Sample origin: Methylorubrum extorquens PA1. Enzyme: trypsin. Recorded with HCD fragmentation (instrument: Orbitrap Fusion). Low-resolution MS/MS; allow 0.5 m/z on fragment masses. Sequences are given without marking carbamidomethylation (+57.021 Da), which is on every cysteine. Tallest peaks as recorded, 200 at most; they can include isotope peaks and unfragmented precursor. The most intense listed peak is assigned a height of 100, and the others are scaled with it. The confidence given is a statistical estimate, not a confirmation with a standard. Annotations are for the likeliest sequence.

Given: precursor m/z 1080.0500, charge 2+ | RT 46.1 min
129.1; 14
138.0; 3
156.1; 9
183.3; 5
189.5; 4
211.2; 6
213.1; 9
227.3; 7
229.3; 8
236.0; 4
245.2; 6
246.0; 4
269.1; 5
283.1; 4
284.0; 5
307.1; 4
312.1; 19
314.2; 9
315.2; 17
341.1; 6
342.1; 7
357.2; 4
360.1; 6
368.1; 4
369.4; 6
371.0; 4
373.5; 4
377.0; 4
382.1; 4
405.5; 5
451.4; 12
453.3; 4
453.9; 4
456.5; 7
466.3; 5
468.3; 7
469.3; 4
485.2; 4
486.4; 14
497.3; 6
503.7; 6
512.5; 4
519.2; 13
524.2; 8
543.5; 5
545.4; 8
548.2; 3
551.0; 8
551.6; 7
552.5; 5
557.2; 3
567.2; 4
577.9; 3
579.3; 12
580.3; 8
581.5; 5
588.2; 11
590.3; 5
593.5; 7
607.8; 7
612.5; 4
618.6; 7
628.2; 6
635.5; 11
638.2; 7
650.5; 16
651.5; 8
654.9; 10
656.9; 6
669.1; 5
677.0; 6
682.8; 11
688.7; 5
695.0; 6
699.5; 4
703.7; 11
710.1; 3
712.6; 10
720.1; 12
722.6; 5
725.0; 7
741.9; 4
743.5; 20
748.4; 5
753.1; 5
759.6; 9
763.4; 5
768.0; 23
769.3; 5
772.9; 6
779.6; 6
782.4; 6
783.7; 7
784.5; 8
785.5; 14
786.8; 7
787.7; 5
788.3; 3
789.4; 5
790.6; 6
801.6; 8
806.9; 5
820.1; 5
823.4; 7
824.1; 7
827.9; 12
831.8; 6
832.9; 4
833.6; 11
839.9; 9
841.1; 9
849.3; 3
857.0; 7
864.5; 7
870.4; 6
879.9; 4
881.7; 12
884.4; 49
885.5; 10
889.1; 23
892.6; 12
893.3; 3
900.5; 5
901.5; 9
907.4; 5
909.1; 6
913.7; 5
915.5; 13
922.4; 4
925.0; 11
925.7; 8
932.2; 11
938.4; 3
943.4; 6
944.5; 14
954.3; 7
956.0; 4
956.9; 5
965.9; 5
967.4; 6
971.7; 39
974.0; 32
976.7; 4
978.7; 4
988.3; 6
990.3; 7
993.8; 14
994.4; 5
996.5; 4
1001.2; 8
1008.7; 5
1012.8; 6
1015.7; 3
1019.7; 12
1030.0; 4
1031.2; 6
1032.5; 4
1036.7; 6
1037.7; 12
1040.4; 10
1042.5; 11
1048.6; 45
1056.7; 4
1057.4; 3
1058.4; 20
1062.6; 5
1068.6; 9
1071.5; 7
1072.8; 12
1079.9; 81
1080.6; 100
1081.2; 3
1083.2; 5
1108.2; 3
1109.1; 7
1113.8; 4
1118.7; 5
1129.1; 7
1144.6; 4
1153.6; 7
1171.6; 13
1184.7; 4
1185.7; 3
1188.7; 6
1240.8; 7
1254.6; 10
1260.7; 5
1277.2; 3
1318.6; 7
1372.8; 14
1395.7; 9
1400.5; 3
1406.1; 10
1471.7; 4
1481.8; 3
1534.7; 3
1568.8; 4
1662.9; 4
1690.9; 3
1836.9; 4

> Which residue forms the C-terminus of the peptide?
Arginine (R).

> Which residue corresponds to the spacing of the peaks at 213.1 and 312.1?
It works out to 99.0, which fits valine (V) (residue mass 99.1).

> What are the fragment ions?
  451.4 y3
  579.3 y4
  650.5 y5
  884.4 y7
  971.7 y8
  1318.6 y11
  1534.7 y13
  768.0 y13(2+)
  1662.9 y14
  889.1 y16(2+)
  974.0 y18(2+)
  213.1 b2
  312.1 b3
  497.3 b6
  1188.7 b12
  1372.8 b14
  1057.4 b11-H2O
  1690.9 b17-H2O
  1481.8 a15
  1171.6 y10 or b12-NH3
  651.5 y5 13C
  885.5 y7 13C

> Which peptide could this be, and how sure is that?
VIVAGGQESM(ox)SLSPHAQYLR (confidence 0.99)

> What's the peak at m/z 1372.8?
m/z 1372.8 is labelled b14, which refers to the first 14 residues (VIVAGGQESMSLSP), charge 1+.

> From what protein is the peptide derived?
Beta-ketothiolase (KEC54_19050, A0AAX3WAP5), residues 112 to 131 (other genes whose proteins hold it: 1).